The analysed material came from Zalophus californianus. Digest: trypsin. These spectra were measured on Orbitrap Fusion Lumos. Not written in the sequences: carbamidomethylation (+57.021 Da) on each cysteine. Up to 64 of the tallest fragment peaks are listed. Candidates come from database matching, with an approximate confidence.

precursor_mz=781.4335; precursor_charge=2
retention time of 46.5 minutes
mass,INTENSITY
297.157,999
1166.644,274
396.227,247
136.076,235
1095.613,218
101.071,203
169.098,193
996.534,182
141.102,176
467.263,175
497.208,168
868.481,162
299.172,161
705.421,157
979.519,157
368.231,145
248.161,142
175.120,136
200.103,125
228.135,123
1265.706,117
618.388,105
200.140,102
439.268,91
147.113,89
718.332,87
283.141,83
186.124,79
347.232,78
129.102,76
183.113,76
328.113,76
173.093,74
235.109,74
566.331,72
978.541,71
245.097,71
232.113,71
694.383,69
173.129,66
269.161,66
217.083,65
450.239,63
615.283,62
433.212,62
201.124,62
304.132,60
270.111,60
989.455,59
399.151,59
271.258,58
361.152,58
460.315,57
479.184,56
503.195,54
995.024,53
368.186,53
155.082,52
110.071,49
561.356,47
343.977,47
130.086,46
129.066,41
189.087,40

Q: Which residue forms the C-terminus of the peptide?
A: It is lysine (K).

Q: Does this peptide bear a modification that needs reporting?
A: None.

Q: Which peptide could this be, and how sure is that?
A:
1. PAQVAVQYSGTLVTK, secure

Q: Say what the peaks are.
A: 101.071 = immonium Q, 129.102 = y1-H2O, 130.086 = y1-NH3, 136.076 = immonium Y, 141.102 = a2, 147.113 = y1, 169.098 = b2, 173.129 = int(VT-CO), 183.113 = int(VT-H2O), 200.103 = int(AQ), 200.140 = int(QV-CO), 201.124 = int(VT), 228.135 = int(QV), 248.161 = y2, 269.161 = a3, 297.157 = b3, 299.172 = int(AQV), 347.232 = y3, 368.231 = a4, 396.227 = b4, 439.268 = a5, 450.239 = b5-NH3, 460.315 = y4, 467.263 = b5, 561.356 = y5, 566.331 = b6, 618.388 = y6, 694.383 = b7, 705.421 = y7, 868.481 = y8, 978.541 = y9-H2O, 979.519 = y9-NH3, 996.534 = y9, 1095.613 = y10, 1166.644 = y11, 1265.706 = y12